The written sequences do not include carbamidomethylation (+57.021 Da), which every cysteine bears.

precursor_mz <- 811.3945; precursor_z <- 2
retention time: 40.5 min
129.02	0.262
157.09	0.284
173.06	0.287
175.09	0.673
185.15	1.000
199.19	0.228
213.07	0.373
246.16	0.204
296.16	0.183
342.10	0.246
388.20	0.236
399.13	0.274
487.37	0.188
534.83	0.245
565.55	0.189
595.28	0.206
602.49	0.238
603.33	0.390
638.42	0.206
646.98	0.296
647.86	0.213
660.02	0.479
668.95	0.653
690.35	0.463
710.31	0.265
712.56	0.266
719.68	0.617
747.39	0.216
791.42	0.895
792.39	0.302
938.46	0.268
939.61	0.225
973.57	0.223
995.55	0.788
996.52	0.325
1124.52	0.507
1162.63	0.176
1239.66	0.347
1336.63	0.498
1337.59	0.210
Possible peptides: {"LATPDQ(deam)GFTSSQAAAR": "98%"}
Modified residues: deamidation on Q6; Elemental formula: C68H108N20O26; Theoretical neutral mass: 1620.7744 Da; Explained intensity: 63%; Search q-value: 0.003; From protein: Aldo-keto reductase MSMEG_2407/MSMEI_2346 (MSMEG_2407, A0QV09); Position in protein: 84-99; Taxon: Mycolicibacterium smegmatis; Observed mass: 1620.774 Da
Ion assignments:
  175.09 y1
  246.16 y2
  388.20 y4
  603.33 y6
  690.35 y7
  791.42 y8
  938.46 y9
  995.55 y10
  1124.52 y11
  1239.66 y12
  1336.63 y13
  668.95 y13^2
  719.68 y14^2
  185.15 b2
  710.31 y14-18^2
  157.09 a2 or y1-18
  792.39 y8 isotope
  996.52 y10 isotope
  1337.59 y13 isotope

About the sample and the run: Organism of origin: Mycolicibacterium smegmatis. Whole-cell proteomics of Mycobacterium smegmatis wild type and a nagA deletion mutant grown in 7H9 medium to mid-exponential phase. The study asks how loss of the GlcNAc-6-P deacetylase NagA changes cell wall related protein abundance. Conditions of this sample: material: whole cells; medium: Middlebrook 7H9; time: mid-exponential phase (OD600 0.8); genotype: nagA deletion mutant. enzyme=trypsin. The instrument used was Orbitrap Fusion. Expect fragment mass errors of up to 0.5 m/z.